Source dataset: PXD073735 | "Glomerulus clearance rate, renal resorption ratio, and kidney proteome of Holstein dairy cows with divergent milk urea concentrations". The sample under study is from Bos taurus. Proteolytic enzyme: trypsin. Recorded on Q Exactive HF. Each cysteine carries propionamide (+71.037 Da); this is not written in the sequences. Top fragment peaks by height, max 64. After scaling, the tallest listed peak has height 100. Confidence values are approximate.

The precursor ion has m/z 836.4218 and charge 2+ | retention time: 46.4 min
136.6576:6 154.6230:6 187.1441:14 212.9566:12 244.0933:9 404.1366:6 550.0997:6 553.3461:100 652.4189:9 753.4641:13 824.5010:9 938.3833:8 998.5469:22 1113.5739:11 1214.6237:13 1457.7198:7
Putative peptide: TLNETDCATVPPAIR (99%)
Modified residues: only the fixed ones
Chemical formula: C70H118N20O25S
Calculated monoisotopic mass: 1670.8298 Da
Precursor error: -0.4 ppm
Bond coverage: 8 of 14
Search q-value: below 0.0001
Taxon: Bos taurus
Observed mass: 1670.829 Da
Explained peaks:
136.6576 6 n/a
154.6230 6 n/a
187.1441 14 a2
212.9566 12 n/a
244.0933 9 int. NE
404.1366 6 n/a
550.0997 6 n/a
553.3461 100 y5
652.4189 9 y6
753.4641 13 y7
824.5010 9 y8
938.3833 8 n/a
998.5469 22 y9
1113.5739 11 y10
1214.6237 13 y11
1457.7198 7 y13